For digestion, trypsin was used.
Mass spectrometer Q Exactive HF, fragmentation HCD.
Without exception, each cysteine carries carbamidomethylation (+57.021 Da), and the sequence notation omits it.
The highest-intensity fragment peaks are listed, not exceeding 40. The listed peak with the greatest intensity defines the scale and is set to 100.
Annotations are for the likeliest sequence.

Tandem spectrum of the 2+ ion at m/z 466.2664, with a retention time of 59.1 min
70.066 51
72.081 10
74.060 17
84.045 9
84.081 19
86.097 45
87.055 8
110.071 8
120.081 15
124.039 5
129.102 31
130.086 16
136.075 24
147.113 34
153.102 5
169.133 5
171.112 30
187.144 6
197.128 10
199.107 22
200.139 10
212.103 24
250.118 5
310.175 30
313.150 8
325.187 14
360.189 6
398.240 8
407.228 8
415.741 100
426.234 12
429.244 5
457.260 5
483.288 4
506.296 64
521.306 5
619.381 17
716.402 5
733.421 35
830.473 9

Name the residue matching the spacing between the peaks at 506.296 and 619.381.
Observed 113.085, residue mass 113.084, matched to leucine or isoleucine (L/I).

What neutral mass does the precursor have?
First m/z − 1.00728, then × 2: 930.518 Da.

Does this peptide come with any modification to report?
No, none.

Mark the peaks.
ion	m/z
y1 +K	147.11
y2 +Y	310.18
y4 +PV	506.30
y5 +I	619.38
y6 +N	733.42
y7 +P	830.47
y7^2+	415.74
b2 +TP	199.11
b3 +N	313.15
b4 +I	426.23
y1-H2O	129.10
y1-NH3	130.09
y6-NH3	716.40
y7-NH3^2+	407.23
a1	74.06
a2	171.11
a4	398.24
p-H2O^2+	457.26
int. PV-CO	169.13
int. PV	197.13
int. PN	212.10
int. PNI	325.19
int. PVY	360.19
int. PNIPV	521.31
immonium P	70.07
immonium V	72.08
immonium K-NH3	84.08
immonium L/I	86.10
immonium N	87.06
immonium Y	136.08

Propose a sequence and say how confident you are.
TPNIPVYK - confident

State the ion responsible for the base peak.
That's y7^2+ at m/z 415.741, in other words the last 7 residues (PNIPVYK), charge 2+.